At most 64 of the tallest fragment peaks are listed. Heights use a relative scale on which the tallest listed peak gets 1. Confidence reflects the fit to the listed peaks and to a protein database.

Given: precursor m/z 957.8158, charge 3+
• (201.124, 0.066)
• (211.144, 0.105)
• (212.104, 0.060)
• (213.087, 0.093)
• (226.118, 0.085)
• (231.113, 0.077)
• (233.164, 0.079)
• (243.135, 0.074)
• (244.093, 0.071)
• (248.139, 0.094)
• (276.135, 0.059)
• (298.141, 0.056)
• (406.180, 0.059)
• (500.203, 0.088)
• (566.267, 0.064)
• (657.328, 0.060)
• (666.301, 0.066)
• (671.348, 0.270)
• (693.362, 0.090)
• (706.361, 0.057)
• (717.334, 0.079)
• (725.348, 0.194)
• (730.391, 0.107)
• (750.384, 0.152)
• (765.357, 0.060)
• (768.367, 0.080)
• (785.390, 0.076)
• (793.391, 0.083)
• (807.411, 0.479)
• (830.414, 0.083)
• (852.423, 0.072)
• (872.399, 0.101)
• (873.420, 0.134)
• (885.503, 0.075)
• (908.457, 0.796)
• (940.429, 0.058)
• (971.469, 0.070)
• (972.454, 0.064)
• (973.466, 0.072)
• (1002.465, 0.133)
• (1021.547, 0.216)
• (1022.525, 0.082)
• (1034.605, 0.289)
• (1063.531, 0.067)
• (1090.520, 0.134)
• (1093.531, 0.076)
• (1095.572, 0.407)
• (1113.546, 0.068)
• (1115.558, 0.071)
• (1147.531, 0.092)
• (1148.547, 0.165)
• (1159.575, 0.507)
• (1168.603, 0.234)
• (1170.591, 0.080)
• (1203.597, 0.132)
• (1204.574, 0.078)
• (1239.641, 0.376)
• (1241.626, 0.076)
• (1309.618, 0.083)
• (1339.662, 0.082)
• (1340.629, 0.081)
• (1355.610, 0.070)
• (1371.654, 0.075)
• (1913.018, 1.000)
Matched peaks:
ion	m/z
y7	693.362
y8	750.384
y9	807.411
y10	908.457
y11	1021.547
y12	1168.603
y13	1239.641
b6	765.357
b9	1090.520
b10	1203.597
b15^2	852.423
y23-17^2	1170.591
b26-17^2	1340.629
First choice: YTHIYSPDLLSDQVAFITGGGSGIGFR
Posterior probability: 90%
Formula: C131H195N33O40; Precursor mass error: +0.6 ppm; Explained intensity: 32%; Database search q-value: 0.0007; Taxon: Danio rerio; Measured neutral mass: 2870.426 Da; Order not fixed by the main ion series: Y1-S6, P7-L9, S11-V14, G21-R27

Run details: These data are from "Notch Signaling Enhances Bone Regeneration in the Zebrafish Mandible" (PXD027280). Taxon: Danio rerio. Recorded for this sample: material: regenerating mandible tissue. The proteins had been digested by trypsin. Data were collected on Q Exactive HF. Processing: isotope clusters collapsed and converted to charge 1; other peaks left as measured.